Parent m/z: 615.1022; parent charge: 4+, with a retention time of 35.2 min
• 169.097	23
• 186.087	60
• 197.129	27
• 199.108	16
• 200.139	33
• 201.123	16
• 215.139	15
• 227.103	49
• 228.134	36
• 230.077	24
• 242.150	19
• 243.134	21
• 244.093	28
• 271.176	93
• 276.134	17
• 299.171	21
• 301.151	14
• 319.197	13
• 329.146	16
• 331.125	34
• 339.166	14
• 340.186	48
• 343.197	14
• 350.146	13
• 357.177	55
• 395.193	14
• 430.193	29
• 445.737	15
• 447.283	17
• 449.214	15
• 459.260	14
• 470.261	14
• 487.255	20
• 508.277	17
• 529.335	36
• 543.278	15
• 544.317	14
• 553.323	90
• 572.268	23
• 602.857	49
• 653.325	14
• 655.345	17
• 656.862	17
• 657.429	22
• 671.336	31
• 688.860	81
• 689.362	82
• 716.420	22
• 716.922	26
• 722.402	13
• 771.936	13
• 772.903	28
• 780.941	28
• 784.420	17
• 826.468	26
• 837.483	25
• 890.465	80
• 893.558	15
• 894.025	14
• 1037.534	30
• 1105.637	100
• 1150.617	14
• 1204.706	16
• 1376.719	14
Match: AAVTGGDVIIENIVPDHVKPITAK
Certainty: almost certain
Could also be: none
Formula: C110H185N29O34
Precursor error: +6.4 ppm
Cleavages seen: 13 of 23
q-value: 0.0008
Protein: UDP-N-acetylglucosamine 1-carboxyvinyltransferase (murA, A3DIN6)
Position in protein: 245-268
Organism: Acetivibrio thermocellus
Neutral mass: 2456.380 Da
Peptide ends: one end was not made by the enzyme
Peaks accounted for: y10 1105.637 | y10(2+) 553.323 | internal-IEN 357.177 | y11(2+) 602.857 | y5 529.335 | internal-TGGD 331.125 | y2-H2O 200.139 | b8 671.336 | y14(2+) 780.941 | y13(2+)+i 716.922 | y15(2+) 837.483 | internal-GGD 230.077 | b7 572.268 | y6 657.429 | y13(2+) 716.420 | b3 242.150 | y8(2+) 447.283 | b9 784.420 | y11 1204.706 | y2-NH3 201.123 | internal-GGDV 329.146 | y8 893.558 | internal-VPDH 449.214 | b4 343.197 | y10-H2O(2+) 544.317 | b8-H2O 653.325 | internal-IEN-H2O 339.166 | y16(2+) 894.025 | internal-IIEN 470.261 | y3 319.197 | y14-H2O(2+) 771.936 | internal-PDH 350.146

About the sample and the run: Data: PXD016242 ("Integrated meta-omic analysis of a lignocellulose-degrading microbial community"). The proteins were cleaved with trypsin. Acquisition: HCD on Q Exactive.